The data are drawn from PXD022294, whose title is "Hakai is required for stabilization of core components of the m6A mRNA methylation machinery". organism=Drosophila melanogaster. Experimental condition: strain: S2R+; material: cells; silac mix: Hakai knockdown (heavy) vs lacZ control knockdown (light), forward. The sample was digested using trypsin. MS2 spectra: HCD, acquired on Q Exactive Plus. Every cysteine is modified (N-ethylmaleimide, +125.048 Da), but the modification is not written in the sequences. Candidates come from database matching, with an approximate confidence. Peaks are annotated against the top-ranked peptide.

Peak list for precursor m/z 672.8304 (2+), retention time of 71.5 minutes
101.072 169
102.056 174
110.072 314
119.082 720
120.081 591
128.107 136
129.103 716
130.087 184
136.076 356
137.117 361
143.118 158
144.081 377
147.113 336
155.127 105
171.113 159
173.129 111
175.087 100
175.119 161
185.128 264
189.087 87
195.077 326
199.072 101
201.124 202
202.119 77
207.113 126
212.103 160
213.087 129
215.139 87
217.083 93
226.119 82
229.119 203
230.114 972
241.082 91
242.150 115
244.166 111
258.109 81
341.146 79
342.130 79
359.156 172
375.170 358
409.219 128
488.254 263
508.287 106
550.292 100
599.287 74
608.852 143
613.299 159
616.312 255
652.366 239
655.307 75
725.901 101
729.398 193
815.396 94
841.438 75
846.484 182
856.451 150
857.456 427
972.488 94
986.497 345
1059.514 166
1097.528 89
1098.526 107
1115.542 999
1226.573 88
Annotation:
mz,ion
101.07,immonium Q
102.06,immonium E
129.10,y1-H2O
130.09,y1-NH3
147.11,y1
202.12,a2
212.10,b2-H2O
213.09,b2-NH3
230.11,b2
341.15,b3-H2O
342.13,b3-NH3
359.16,b3
375.17,y2
488.25,y3
599.29,y4-NH3
613.30,y9-H2O++
616.31,y4
729.40,y5
857.46,y6
986.50,y7
1097.53,y8-H2O
1098.53,y8-H2O 13C
1115.54,y8
1226.57,y9-NH3
Hits:
- TQEEQLQLCK 99%
Calculated monoisotopic mass: 1343.6391 Da
Intensity explained: 48%
Backbone bonds with an ion: 8 of 9
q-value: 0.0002
Protein: Malic enzyme (Men-b, E1JIZ4)
Species: Drosophila melanogaster
Measured neutral mass: 1343.646 Da
Residues the ladder does not order: T1-Q2